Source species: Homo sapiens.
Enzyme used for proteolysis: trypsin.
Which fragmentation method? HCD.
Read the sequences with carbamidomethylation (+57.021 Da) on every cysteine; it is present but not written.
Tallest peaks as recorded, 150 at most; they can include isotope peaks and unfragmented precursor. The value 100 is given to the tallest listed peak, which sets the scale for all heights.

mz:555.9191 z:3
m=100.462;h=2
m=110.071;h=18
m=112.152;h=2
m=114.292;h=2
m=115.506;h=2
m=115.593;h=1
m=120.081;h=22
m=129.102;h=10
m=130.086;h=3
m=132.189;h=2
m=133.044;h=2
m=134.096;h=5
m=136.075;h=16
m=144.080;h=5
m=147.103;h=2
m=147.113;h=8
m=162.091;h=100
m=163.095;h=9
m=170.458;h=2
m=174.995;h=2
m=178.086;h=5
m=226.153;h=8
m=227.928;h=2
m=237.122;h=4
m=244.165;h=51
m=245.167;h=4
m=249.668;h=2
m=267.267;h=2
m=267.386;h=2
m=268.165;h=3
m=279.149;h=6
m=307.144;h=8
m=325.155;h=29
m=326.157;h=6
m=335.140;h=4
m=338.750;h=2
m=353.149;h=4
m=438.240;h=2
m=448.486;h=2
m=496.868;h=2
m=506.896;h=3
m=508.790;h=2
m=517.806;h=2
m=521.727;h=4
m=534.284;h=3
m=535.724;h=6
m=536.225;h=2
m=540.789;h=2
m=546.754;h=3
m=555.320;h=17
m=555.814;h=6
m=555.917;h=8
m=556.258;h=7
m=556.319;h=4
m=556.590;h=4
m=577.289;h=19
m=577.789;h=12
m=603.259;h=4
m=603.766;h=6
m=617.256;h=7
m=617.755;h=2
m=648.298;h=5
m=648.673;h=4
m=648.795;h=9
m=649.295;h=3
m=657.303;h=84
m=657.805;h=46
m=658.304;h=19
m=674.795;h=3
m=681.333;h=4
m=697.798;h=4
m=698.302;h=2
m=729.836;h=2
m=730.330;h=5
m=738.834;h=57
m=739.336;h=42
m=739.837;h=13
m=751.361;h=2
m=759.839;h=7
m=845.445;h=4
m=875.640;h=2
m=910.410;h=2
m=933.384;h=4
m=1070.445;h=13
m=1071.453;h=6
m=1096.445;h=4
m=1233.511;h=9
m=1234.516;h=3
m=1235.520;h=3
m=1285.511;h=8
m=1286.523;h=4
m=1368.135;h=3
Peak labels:
147.113 y1 +K
244.165 y2 +P
681.333 y6
577.289 y10^2
657.303 y11^2 +C
738.834 y12^2 +Y
353.149 b2 +(+42.01)-FY
129.102 y1-18
130.086 y1-17
226.153 y2-18
648.298 y11-18^2
648.795 y11-17^2
729.836 y12-18^2
335.140 b2-18
162.091 a1
325.155 a2
555.917 precursor^3
110.071 imm H
120.081 imm F
133.044 imm C(cam)
136.075 imm Y
163.095 a1 M+1
245.167 y2 M+1
326.157 a2 M+1
577.789 y10^2 M+1
649.295 y11-17^2 M+1
657.805 y11^2 M+1
658.304 y11^2 M+2
739.336 y12^2 M+1
739.837 y12^2 M+2
ID: (+42.01)-FYCSRTQNEGHPK [very high, 99%]
Molecular formula: C71H104N22O23S | Calculated monoisotopic mass: 1664.7365 Da | Cleavages seen: 6 of 12 | From protein: Peptidyl-prolyl cis-trans isomerase FKBP7 (FKBP7, Q9Y680) | Residues whose order the peaks leave open: S4-Q7, N8-H11